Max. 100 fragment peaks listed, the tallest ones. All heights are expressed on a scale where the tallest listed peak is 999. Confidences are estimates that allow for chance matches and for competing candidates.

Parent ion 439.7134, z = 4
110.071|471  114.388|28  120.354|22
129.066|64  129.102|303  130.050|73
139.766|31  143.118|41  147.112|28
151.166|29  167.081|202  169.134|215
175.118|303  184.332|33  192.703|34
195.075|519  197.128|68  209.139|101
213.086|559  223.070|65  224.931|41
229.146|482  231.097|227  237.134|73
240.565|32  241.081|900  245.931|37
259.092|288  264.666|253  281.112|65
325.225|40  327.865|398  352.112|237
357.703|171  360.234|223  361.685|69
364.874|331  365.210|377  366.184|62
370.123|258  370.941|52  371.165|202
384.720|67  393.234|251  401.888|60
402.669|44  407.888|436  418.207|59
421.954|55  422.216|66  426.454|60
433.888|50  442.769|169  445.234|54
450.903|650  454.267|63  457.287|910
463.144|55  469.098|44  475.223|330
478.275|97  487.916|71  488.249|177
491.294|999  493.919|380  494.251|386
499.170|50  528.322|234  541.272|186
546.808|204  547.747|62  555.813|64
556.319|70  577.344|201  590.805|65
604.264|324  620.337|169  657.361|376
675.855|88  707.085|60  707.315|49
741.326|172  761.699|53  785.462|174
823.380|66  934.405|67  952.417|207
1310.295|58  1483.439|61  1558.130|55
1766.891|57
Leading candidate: EEEEEEPVKEAPGKR
Assignment confidence: 99%
Mods: none | Monoisotopic mass: 1754.8323 Da | Mass error: -4.4 ppm | Cleavages seen: 11 of 14 | Species: Homo sapiens | Precursor neutral mass: 1754.824 Da | Residues whose order the peaks leave open: G13-K14
Ions assigned: 169.134 int. PV-CO, 175.118 y1, 197.128 int. PV, 229.146 y4²⁺, 231.097 a2, 241.081 b2-H2O, 259.092 b2, 264.666 y5²⁺, 325.225 int. PVK, 327.865 y9³⁺, 360.234 y3, 370.123 b3-H2O, 384.720 y7-NH3²⁺, 393.234 y7²⁺, 442.769 y8²⁺, 454.267 int. EPVK, 457.287 y4, 491.294 y9²⁺, 499.170 b4-H2O, 528.322 y5, 546.808 y10-H2O²⁺, 555.813 y10²⁺, 556.319 y10²⁺ isotope, 620.337 y11²⁺, 657.361 y6, 675.855 y12-H2O²⁺, 785.462 y7

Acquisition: Species: Homo sapiens. Fragmentation used: HCD.